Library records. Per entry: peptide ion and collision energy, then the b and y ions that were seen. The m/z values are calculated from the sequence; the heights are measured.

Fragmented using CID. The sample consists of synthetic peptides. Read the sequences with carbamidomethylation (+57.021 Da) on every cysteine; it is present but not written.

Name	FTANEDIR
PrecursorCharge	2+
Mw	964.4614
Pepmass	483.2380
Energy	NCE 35
175.119  5 [y1]
249.123  28 [b2]
288.203  57 [y2]
320.160  1 [b3]
323.661  1 [y5++]
359.180  4 [y6++]
403.230  10 [y3]
409.704  4 [y7++]
434.203  4 [b4]
532.273  9 [y4]
563.246  3 [b5]
646.315  22 [y5]
678.273  35 [b6]
717.353  100 [y6]
791.357  2 [b7]
818.400  10 [y7]

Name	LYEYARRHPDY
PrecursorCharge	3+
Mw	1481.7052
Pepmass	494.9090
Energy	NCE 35
182.081  1 [y1]
266.114  1 [y4++]
277.155  5 [b2]
297.108  1 [y2]
394.161  3 [y3]
398.703  1 [b6++]
406.197  1 [b3]
422.215  1 [y6++]
457.733  2 [y7++]
476.754  1 [b7++]
531.220  1 [y4]
545.283  10 [b8++]
569.261  1 [b4]
593.809  1 [b9++]
603.786  100 [y9++]
640.298  1 [b5]
651.323  8 [b10++]
685.318  30 [y10++]
687.321  1 [y5]
796.399  1 [b6]
843.422  1 [y6]
952.500  1 [b7]

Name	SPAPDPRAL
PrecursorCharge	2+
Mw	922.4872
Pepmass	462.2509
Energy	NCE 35
132.102  1 [y1]
185.092  23 [b2]
203.139  3 [y2]
256.129  53 [b3]
286.164  4 [y5++]
334.690  25 [y6++]
353.182  10 [b4]
359.240  1 [y3]
361.185  11 [b7++]
370.208  62 [y7++]
396.704  64 [b8++]
418.735  16 [y8++]
456.293  100 [y4]
468.209  11 [b5]
571.320  8 [y5]
668.373  72 [y6]
721.363  5 [b7]
739.410  17 [y7]
792.400  15 [b8]

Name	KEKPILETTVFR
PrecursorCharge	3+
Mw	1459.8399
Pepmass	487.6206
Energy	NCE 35
175.119  8 [y1]
211.132  4 [y3++]
242.150  3 [b4++]
258.145  4 [b2]
261.655  3 [y4++]
298.692  6 [b5++]
312.179  7 [y5++]
322.187  37 [y2]
355.234  17 [b6++]
376.701  2 [y6++]
386.240  8 [b3]
419.755  31 [b7++]
421.256  50 [y3]
433.243  7 [y7++]
470.279  42 [b8++]
483.293  6 [b4]
520.803  6 [b9++]
522.303  61 [y4]
538.311  10 [y9++]
570.337  4 [b10++]
596.377  14 [b5]
602.358  15 [y10++]
623.351  100 [y5]
643.871  7 [b11++]
666.880  58 [y11++]
709.461  16 [b6]
752.394  55 [y6]
838.503  8 [b7]
865.478  11 [y7]
939.551  1 [b8]
978.562  1 [y8]
1040.599  1 [b9]
1075.615  9 [y9]